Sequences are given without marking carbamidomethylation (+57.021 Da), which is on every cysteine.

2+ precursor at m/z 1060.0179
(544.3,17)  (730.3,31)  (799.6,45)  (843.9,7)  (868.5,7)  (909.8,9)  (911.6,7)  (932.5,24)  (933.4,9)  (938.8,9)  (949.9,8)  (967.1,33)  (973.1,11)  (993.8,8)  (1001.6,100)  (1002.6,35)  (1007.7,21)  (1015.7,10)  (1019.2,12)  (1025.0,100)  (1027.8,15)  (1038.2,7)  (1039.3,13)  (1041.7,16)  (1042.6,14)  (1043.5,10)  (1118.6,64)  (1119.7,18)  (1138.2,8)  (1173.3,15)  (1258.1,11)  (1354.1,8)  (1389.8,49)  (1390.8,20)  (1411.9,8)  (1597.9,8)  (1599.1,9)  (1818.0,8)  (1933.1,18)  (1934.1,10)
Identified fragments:
y7: 730.3
y10: 1118.6
y14: 1597.9
y14(2+): 799.6
y16(2+): 938.8
b8: 1001.6
b11: 1389.8
b14(2+): 843.9
b15: 1818.0
b15(2+): 909.8
b16: 1933.1
b16(2+): 967.1
b17(2+): 1015.7
b8 13C: 1002.6
y10 13C: 1119.7
b11 13C: 1390.8
b16 13C: 1934.1
Candidate peptides:
1) GWYDPRIIPYQPLSMDPA (prob. 0.90)
Modified residues: none
Chemical formula: C99H143N23O27S
Theoretical neutral mass: 2118.0244 Da
Precursor mass error: -1.5 ppm
Explained intensity: 57%
Cleavages seen: 8 of 17
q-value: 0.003
Source protein: Branched-chain-amino-acid aminotransferase 2 (ilvK, P39576)
Location: 43-60
Organism: Bacillus subtilis
Peptide ends: one end was not made by the enzyme

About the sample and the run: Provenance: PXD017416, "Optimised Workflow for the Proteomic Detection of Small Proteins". In terms of species, the sample is from Bacillus subtilis subsp. subtilis str. 168. Conditions of this sample: strain: 168 trp+; material: cells (intracellular proteins); extract: Lys-C digest; method: LTQ Orbitrap Elite, CID. Fragmentation technique: CID. Fragments were measured at unit resolution, so match them within 0.5 m/z.